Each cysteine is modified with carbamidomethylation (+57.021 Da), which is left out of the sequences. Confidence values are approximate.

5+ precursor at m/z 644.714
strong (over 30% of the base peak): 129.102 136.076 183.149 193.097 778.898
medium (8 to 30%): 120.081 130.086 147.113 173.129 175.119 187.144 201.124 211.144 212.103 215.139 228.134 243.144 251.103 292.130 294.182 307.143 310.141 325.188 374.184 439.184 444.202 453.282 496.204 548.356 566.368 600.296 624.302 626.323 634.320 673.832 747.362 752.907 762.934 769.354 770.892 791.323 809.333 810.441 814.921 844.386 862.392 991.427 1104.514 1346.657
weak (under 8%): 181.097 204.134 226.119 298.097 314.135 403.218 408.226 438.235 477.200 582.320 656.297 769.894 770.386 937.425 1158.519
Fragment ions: 129.102: y1-18; 136.076: imm Y; 778.898: y13^2; 193.097: a2; 183.149: int. IP-28; 444.202: y3; 307.143: y2; 120.081: imm F; 991.427: y8; 211.144: int. IP; 147.113: y1; 1104.514: y9; 453.282: int. PLNK; 844.386: b8; 747.362: y6; 243.144: int. NK; 862.392: y7; 325.188: int. PLN; 566.368: int. PLNKI; 496.204: int. PPDEG; 292.130: int. YQ; 600.296: y5; 187.144: int. TI-28; 310.141: int. PPD; 130.086: y1-17; 673.832: y11^2; 215.139: int. TI; 439.184: int. PPDE; 228.134: int. LN; 770.892: y13-17^2+i; 374.184: y6^2; 769.354: b7-18; 1346.657: y11; 298.097: int. HC; 314.135: int. PSE; 769.894: y13-18^2; 770.386: y13-17^2; 438.235: int. KPPD; 477.200: int. PSEY
First choice: GYKPPDEGPSEYQTIPLNKIEDFGVHCK picked at isotope +1 0.85
Modified residues: only the fixed ones
Share of listed intensity explained: 75%
Protein match: COP9 signalosome complex subunit 5 (COPS5, Q92905)
Residues: 192-219

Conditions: Source species: Homo sapiens. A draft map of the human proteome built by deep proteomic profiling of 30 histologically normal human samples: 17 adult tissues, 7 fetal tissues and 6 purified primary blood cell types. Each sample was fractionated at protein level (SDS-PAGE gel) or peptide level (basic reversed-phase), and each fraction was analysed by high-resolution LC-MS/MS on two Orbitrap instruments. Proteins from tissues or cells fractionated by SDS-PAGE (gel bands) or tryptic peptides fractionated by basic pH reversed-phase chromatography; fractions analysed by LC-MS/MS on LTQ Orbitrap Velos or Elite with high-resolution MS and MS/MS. Sample conditions: clinical group: histologically normal; time: fetal; material: liver; extract: basic reversed-phase peptide fractionation; method: basic reversed-phase fractionation, LTQ Orbitrap Elite; fraction: 10. Enzyme used for proteolysis: trypsin. Fragmentation by HCD.